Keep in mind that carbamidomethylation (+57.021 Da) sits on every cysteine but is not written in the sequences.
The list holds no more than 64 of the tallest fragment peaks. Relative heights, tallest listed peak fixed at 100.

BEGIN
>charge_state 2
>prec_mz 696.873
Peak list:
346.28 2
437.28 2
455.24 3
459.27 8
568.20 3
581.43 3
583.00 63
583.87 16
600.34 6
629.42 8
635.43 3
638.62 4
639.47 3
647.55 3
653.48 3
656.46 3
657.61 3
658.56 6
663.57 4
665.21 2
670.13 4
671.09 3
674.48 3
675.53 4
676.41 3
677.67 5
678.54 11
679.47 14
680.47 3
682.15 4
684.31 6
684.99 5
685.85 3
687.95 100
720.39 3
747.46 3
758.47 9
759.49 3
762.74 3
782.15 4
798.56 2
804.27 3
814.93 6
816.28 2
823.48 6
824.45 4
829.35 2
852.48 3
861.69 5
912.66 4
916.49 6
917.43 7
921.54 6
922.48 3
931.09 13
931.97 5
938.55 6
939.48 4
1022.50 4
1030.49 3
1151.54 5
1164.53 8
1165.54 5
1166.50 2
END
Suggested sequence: QLETYEGILQAK (confidence 99%)
Elemental formula: C62H101N15O21
Calculated mass: 1391.7296 Da
Intensity explained: 38%
Backbone bonds with an ion: 7 of 11
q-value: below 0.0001
Measured neutral mass: 1391.731 Da
Ion assignments: y3 (346.28), b4-17 (455.24), y4 (459.27), y6 (629.42), b5 (635.43), prec-18(2+) (687.95), y7 (758.47), y7+i (759.49), b7-17 (804.27), b8-18 (916.49), b8-17 (917.43), y8 (921.54), y8+i (922.48), y9 (1022.50), b9-17 (1030.49), y10 (1151.54)

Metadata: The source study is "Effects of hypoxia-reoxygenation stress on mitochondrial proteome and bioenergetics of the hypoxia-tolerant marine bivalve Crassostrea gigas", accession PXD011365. Source species: Magallana gigas. Sample conditions: material: gill mitochondria; extract: phosphoprotein-enriched mitochondrial proteins. Proteins were proteolysed with trypsin. The fragment scans are low resolution (about ±0.5 m/z).